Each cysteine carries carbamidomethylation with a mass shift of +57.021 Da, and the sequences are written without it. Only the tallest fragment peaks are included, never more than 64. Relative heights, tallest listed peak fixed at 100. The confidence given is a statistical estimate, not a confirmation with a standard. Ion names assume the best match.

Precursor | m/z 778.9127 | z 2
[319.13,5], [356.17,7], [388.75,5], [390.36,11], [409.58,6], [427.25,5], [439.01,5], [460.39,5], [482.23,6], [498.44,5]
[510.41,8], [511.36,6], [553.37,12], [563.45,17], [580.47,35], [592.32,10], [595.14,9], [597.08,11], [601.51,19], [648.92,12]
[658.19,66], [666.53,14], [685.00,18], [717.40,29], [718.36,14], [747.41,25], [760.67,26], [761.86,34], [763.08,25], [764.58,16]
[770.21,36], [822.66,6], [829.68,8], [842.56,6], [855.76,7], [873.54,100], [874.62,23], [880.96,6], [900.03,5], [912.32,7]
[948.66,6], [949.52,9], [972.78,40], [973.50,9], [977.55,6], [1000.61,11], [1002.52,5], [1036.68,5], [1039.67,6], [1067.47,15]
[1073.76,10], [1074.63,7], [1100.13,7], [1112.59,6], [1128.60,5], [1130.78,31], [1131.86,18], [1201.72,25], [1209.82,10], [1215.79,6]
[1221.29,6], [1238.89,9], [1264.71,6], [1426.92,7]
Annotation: 319.13 -> y3; 356.17 -> b3; 390.36 -> y4; 409.58 -> b4-H2O; 427.25 -> b4; 563.45 -> y5-NH3; 580.47 -> y5; 601.51 -> y12 2+; 658.19 -> y13 2+; 666.53 -> b7-H2O; 717.40 -> y6; 718.36 -> y6 isotope; 770.21 -> p-H2O 2+; 822.66 -> b9-H2O; 873.54 -> y8; 874.62 -> y8 isotope; 972.78 -> y9; 977.55 -> b10; 1073.76 -> y10; 1074.63 -> y10 isotope; 1112.59 -> y11-H2O; 1130.78 -> y11; 1131.86 -> y11 isotope; 1201.72 -> y12; 1238.89 -> b12; 1426.92 -> y14-NH3
Best match: LEIAGTVVGHW[Trp->Kynurenin]AGSR
Conf.: 0.90
Elemental formula: C68H109N21O21 | Precursor error: +0.1 ppm | Source protein: Constitutive coactivator of PPAR-gamma-like protein 1 (FAM120A, Q9NZB2) | Protein positions: 947-961 | Neutral mass: 1555.811 Da | Residues the ladder does not order: L1-E2, V8-G9, G13-R15

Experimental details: The sample analysed here came from Homo sapiens. The protein sample was treated with trypsin for digestion. Fragment tolerance: 0.5 m/z.